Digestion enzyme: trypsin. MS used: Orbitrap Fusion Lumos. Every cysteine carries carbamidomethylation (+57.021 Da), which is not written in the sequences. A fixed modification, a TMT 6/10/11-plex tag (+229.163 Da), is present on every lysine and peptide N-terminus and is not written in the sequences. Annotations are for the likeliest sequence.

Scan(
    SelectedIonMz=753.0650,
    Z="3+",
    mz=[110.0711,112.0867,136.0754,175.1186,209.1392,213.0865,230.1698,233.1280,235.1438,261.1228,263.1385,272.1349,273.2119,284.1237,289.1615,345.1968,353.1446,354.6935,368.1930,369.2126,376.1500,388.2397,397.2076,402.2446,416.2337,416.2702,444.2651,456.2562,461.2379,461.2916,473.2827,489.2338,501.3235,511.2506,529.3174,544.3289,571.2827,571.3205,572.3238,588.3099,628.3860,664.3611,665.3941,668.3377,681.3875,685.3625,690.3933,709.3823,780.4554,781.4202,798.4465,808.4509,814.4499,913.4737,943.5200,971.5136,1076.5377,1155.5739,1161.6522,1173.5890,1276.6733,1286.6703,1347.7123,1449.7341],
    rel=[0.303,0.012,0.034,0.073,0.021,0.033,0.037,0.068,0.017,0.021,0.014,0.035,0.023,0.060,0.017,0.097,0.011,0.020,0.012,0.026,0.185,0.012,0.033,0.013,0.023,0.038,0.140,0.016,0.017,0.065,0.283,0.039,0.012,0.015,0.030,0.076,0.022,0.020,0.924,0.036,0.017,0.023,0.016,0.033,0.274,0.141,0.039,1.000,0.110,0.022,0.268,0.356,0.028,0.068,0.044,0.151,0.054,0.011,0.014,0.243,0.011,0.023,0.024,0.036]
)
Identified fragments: Imm-H = 110.0711; Imm-R-NH3 = 112.0867; Imm-Y = 136.0754; y1 = 175.1186; internal-PD = 213.0865; intact tag = 230.1698; internal-PY-CO = 233.1280; internal-VY-CO = 235.1438; internal-PY = 261.1228; internal-VY = 263.1385; y2-NH3 = 272.1349; internal-PDA = 284.1237; y2 = 289.1615; b1 = 345.1968; internal-PYD = 376.1500; internal-LPDA = 397.2076; y3 = 402.2446; a2 = 416.2702; b2 = 444.2651; y4-NH3 = 456.2562; y4 = 473.2827; internal-LPYD = 489.2338; internal-PDALN = 511.2506; a3 = 544.3289; y5-NH3 = 571.2827; b3 = 572.3238; y5 = 588.3099; y6-NH3 = 668.3377; a4 = 681.3875; y6 = 685.3625; b4 = 709.3823; a5 = 780.4554; y7-NH3 = 781.4202; y7 = 798.4465; b5 = 808.4509; y8 = 913.4737; a6 = 943.5200; b6 = 971.5136; y9 = 1076.5377; y10-H2O = 1155.5739; y10 = 1173.5890; y11 = 1286.6703; y12 = 1449.7341
Potential peptides:
1. DVQHVYLPYDLPDALNR (firm)
Modifications: only the fixed ones; Molecular formula: C100[13C]4H158N25[15N]O30; Monoisotopic mass: 2256.1742 Da; Precursor error: -0.4 ppm; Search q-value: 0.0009; Measured neutral mass: 2256.173 Da; Peptide ends: one end was not made by the enzyme; Order not fixed by the main ion series: none